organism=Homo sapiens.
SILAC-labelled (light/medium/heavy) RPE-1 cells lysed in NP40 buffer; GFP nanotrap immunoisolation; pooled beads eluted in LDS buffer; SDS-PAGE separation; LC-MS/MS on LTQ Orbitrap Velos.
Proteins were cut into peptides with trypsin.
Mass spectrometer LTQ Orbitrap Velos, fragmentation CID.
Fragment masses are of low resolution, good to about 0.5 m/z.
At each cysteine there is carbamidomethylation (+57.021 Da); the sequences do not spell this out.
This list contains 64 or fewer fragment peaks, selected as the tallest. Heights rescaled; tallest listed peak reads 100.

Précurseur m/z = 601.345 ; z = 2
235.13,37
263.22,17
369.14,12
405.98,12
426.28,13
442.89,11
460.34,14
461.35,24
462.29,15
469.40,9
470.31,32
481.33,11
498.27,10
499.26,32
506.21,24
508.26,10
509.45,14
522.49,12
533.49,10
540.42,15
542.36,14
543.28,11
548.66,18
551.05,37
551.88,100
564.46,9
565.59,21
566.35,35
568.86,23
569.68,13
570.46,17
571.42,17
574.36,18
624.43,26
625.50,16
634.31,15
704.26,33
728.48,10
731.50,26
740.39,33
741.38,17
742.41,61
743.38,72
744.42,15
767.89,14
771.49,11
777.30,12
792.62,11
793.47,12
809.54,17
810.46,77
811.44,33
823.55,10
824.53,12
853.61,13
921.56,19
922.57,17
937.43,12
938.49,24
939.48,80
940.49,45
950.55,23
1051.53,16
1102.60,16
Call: VYEGER[+6.0201]PLTK[+4.0251]
Est. probability: 0.99
PTMs: a heavy SILAC label on R6 and a SILAC label on K10 | Molecular formula: C47[13C]6H82[2H]4N14O17 | Theoretical neutral mass: 1200.6748 Da | Share of listed intensity explained: 42% | Backbone bonds with an ion: 7 of 9 | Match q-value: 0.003 | Organism: Homo sapiens | Precursor neutral mass: 1200.675 Da
Explained peaks:
y4	462.29
y5	624.43
y7	810.46
y7^2	405.98
y8	939.48
y8^2	470.31
y9	1102.60
y9^2	551.88
b2	263.22
b6	740.39
b8	950.55
b9	1051.53
y7-17	793.47
y8-18	921.56
a2	235.13
b6 13C	741.38
y7 13C	811.44
y8 13C	940.49